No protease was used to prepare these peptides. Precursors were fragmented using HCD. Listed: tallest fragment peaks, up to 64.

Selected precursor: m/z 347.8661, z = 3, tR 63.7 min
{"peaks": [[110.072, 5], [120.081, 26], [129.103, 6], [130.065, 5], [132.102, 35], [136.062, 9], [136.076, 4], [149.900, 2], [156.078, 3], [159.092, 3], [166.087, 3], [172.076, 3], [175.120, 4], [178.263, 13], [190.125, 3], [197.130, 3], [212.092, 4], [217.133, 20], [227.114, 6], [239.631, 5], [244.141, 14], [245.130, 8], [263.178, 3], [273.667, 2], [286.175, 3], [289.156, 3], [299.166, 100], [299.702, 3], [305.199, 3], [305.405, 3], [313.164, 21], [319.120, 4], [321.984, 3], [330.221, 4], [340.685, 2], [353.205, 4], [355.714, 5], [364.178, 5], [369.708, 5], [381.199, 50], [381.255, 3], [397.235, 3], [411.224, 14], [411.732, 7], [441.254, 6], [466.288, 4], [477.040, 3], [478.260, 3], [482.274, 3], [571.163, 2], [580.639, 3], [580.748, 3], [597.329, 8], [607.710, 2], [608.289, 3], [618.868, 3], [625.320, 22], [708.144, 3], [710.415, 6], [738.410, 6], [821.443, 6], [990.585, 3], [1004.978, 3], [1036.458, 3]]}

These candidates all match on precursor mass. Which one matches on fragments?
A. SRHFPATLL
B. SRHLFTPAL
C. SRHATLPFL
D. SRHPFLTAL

The answer is D. The counts of b and y ions that match are 5 for A, 3 for B, 3 for C and 9 for D.

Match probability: 99%
Annotated peaks: [(381.199, "b3+"), (132.102, "y1+"), (120.081, "Imm-F"), (625.320, "b5+"), (313.164, "b5++"), (217.133, "int(PF-CO)"), (244.141, "b2+"), (411.224, "b7-H2O++"), (597.329, "a5+"), (245.130, "int(PF)"), (227.114, "b2-NH3+"), (738.410, "b6+"), (821.443, "b7-H2O+"), (710.415, "a6+"), (110.072, "Imm-H"), (364.178, "b3-NH3+"), (239.631, "b4++"), (369.708, "b6++"), (353.205, "a3+"), (608.289, "b5-NH3+"), (286.175, "y3-H2O+"), (478.260, "b4+")]